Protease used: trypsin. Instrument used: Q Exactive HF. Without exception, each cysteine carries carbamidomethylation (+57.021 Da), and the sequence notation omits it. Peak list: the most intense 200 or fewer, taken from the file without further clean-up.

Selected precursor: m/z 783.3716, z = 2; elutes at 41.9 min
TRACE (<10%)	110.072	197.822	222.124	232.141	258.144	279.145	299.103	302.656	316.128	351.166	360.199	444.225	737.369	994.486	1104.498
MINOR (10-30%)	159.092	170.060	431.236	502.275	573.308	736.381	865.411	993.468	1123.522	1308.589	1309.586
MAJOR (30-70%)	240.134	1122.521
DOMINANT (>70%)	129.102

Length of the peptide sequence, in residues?
Length: 13 residues.

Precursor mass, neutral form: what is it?
Neutral mass = 2 × (m/z − 1.00728) = 1564.729 Da.

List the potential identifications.
1. EKWEQEYAAAQGR - 99%

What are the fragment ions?
| m/z | ion |
|---|---|
| 159.092 | immonium W |
| 232.141 | y(2) |
| 240.134 | b(2)-18 |
| 258.144 | b(2) |
| 316.128 | int(WE) |
| 360.199 | y(3) |
| 431.236 | y(4) |
| 444.225 | b(3) |
| 502.275 | y(5) |
| 573.308 | y(6) |
| 736.381 | y(7) |
| 865.411 | y(8) |
| 993.468 | y(9) |
| 1104.498 | y(10)-18 |
| 1122.521 | y(10) |
| 1123.522 | y(10) isotope |
| 1308.589 | y(11) |
| 1309.586 | y(11) isotope |

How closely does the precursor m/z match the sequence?
We calculate m/z 783.3708, so the error is +1.0 ppm.

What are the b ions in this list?
b2 and b3.

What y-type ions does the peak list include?
y2, y3, y4, y5, y6, y7, y8, y9, y10 and y11.

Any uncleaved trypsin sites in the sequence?
The enzyme failed to cut after K2, giving a count of 1.